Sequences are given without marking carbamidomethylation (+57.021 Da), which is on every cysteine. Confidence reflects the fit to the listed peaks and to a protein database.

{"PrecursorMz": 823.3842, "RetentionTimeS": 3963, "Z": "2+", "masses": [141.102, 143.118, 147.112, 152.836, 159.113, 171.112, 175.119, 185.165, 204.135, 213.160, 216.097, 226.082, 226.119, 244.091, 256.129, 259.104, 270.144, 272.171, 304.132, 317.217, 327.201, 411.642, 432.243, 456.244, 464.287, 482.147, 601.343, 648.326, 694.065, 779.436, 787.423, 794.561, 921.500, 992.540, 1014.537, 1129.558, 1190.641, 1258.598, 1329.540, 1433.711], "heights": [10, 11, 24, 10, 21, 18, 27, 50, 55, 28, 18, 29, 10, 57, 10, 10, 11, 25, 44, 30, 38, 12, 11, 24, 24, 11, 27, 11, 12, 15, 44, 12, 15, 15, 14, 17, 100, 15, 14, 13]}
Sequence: GSNEEDQVWHFLGK
P(correct): 0.99
Modified residues: none
Precursor mass error: +0.4 ppm
Share of listed intensity explained: 29%
From protein: inorganic diphosphatase (PPA2, A0A3Q1LXA8)
Protein positions: 329-342
Species: Bos taurus
Stretches of unproven order: G1-N3, Q7-V8
Annotation: 147.11: y1+ | 204.14: y2+ | 259.10: b3+ | 317.22: y3+ | 464.29: y4+ | 601.34: y5+ | 787.42: y6+ | 1014.54: y8+ | 1129.56: y9+ | 1258.60: y10+ | 1329.54: b11+
Probable second peptide in the scan: VINEPTAAALAYGLDK (2+, m/z 823.44): 213.16: b2+ | 327.20: b3+ | 432.24: y4+ | 456.24: b4+ | 921.50: y9+ | 992.54: y10+ | 1190.64: y12+

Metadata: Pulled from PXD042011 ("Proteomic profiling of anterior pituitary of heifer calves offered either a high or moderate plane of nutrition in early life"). Origin (species): Bos taurus. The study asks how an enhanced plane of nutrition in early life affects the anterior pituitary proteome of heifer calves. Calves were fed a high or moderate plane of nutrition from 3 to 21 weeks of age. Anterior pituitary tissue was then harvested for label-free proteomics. Experimental condition: material: anterior pituitary; treatment: high plane of nutrition; time: 21 weeks of age. The proteins underwent trypsin digestion. Spectra from Q Exactive HF, fragmentation method HCD.